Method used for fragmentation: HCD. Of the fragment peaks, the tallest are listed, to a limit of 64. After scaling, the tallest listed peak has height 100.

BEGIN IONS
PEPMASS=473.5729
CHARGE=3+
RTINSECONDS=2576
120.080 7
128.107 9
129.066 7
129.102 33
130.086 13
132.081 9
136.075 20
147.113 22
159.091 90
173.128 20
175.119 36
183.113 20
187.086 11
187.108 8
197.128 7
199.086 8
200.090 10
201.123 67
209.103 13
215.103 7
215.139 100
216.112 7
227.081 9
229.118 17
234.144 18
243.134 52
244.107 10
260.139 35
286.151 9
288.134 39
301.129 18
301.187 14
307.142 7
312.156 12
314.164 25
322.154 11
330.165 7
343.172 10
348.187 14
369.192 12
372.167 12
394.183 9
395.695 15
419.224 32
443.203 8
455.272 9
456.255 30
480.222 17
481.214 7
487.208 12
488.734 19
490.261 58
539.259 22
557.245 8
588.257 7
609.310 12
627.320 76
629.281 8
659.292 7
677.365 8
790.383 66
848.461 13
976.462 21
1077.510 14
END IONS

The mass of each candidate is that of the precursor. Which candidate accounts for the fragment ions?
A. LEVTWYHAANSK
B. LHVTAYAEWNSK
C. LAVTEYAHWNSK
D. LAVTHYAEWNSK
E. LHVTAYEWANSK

LEVTWYHAANSK, listed as A. b and y ions with a match: 14 for A, 3 for B, 3 for C, 3 for D and 4 for E.

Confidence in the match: very high
Ion assignments:
129.102  y1-H2O
130.086  y1-NH3
136.075  immonium Y
147.113  y1
159.091  immonium W
173.128  internal VT-CO
183.113  internal VT-H2O
201.123  internal VT
209.103  internal HA
215.139  a2
229.118  internal EV
234.144  y2
243.134  b2
260.139  internal TW-CO
288.134  internal TW
301.129  internal YH
312.156  internal EVT-H2O
314.164  y6^2+
330.165  internal EVT
348.187  y3
372.167  internal YHA
394.183  internal HAAN
395.695  y7^2+
419.224  y4
443.203  internal YHAA
480.222  y8-NH3^2+
487.208  internal WYH
488.734  y8^2+
490.261  y5
539.259  y9^2+
588.257  internal TWYH
609.310  y6-H2O
627.320  y6
790.383  y7
976.462  y8
1077.510  y9